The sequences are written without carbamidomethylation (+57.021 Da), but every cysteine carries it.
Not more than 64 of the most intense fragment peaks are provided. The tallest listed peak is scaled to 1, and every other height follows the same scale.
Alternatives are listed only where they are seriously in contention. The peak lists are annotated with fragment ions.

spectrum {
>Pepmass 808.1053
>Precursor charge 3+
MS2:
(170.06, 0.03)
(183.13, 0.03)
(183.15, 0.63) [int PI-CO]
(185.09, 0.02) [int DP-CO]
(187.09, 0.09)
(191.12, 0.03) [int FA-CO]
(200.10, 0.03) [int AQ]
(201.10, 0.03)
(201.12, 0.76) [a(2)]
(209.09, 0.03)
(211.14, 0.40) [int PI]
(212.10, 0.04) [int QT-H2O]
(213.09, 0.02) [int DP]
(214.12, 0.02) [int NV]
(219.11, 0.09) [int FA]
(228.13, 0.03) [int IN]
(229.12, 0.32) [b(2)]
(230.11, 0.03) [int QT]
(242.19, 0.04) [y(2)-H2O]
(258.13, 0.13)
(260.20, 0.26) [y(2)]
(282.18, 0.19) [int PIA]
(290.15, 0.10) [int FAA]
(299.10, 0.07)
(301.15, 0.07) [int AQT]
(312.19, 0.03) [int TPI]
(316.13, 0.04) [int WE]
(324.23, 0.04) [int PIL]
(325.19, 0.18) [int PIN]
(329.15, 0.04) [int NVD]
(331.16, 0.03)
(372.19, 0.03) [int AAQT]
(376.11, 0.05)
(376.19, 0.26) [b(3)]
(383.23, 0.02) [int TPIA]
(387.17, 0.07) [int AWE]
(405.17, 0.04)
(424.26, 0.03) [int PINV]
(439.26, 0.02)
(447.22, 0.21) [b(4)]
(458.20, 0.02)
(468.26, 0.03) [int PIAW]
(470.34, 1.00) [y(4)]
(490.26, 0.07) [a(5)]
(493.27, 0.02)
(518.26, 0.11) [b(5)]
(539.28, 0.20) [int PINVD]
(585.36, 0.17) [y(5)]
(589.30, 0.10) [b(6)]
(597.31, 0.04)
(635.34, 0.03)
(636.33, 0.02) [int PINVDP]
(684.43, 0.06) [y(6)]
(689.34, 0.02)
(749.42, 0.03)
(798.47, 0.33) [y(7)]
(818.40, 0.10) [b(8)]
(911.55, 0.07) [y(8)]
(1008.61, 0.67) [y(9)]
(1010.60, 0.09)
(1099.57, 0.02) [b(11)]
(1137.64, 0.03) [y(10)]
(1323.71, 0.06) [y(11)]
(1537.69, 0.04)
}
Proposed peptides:
1. DIFAAAQTPIAWEPINVDPILK (99%)
Chemical formula: C114H176N26O32
Mass error: -0.1 ppm
Matched intensity: 89%
Cleavages seen: 15 of 21
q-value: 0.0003
From protein: Isocitrate dehydrogenase [NAD] subunit 2, mitochondrial (SMACR_00855, A0A8S9A8N9)
Position in protein: 69-90
Taxon: Sordaria macrospora
Observed mass: 2421.294 Da

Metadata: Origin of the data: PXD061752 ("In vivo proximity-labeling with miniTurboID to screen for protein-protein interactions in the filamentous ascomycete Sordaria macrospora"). The sample derives from Sordaria macrospora. Recorded for this sample: material: mycelium, biotin affinity-enriched proteins; medium: Biomalt maize medium. Protein digestion was performed with trypsin. Measurements were performed with Q Exactive HF as the instrument. Processing: isotope clusters collapsed and converted to charge 1; other peaks left as measured.